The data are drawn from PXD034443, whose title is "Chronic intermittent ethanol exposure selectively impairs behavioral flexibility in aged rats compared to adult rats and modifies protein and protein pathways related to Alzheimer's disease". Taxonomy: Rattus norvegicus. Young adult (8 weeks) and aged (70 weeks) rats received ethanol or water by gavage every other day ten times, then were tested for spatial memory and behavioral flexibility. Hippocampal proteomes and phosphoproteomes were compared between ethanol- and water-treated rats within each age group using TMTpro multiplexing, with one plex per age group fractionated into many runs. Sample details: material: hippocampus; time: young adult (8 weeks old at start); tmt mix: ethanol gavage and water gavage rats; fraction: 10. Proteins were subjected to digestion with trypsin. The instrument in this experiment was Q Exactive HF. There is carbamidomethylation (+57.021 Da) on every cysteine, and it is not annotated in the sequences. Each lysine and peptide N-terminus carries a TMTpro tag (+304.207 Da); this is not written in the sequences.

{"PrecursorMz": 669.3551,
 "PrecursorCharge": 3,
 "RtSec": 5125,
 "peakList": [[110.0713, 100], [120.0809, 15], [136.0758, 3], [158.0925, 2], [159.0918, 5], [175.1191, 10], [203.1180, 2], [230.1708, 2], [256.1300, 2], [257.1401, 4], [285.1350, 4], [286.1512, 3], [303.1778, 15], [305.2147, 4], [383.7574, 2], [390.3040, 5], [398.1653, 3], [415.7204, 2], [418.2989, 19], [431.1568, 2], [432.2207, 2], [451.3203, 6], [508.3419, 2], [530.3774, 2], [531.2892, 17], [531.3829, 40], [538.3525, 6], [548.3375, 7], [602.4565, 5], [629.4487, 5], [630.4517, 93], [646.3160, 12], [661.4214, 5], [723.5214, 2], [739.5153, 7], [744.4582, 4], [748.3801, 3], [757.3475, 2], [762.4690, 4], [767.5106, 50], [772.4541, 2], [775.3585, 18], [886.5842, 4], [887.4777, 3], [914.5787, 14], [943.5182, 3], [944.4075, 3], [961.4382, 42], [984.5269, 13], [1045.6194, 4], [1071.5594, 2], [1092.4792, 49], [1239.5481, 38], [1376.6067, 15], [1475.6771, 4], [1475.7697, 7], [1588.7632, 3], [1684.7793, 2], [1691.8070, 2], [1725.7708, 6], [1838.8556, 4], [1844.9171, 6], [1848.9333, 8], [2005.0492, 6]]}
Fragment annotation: 110.07 -> imm(H), 120.08 -> imm(F), 158.09 -> y1-NH3, 159.09 -> imm(W), 175.12 -> y1, 257.14 -> y4-H2O^2, 285.14 -> int. HF, 286.15 -> y2-NH3, 303.18 -> y2, 305.21 -> intact tag, 390.30 -> a1, 418.30 -> b1, 431.16 -> int. WED, 432.22 -> y3, 531.29 -> y4, 531.38 -> b2, 602.46 -> a3, 630.45 -> b3, 646.32 -> y5, 739.52 -> a4, 757.35 -> y6-H2O, 767.51 -> b4, 775.36 -> y6, 886.58 -> a5, 914.58 -> b5, 944.41 -> y7-NH3, 961.44 -> y7, 1045.62 -> b6, 1092.48 -> y8, 1239.55 -> y9, 1376.61 -> y10, 1475.68 -> y11, 1475.77 -> b9, 1588.76 -> y12
Call: IIVHFMWEDVEQR
Posterior probability: 99%
Runners-up: none
Mods: only the fixed ones
Formula: C86[13C]7H141N21[15N]2O24S
Monoisotopic mass: 2005.0416 Da
Error: +0.9 ppm
Explained intensity: 84%
Bond coverage: 12 of 12
Neutral mass: 2005.043 Da
Residues the ladder does not order: none
Probably mixed in: AATITATSPGALWGLDR, 3+, precursor 669.04. Ions: 548.34 -> b3, 661.42 -> b4, 762.47 -> b5, 887.48 -> y8, 984.53 -> y9, 1071.56 -> y10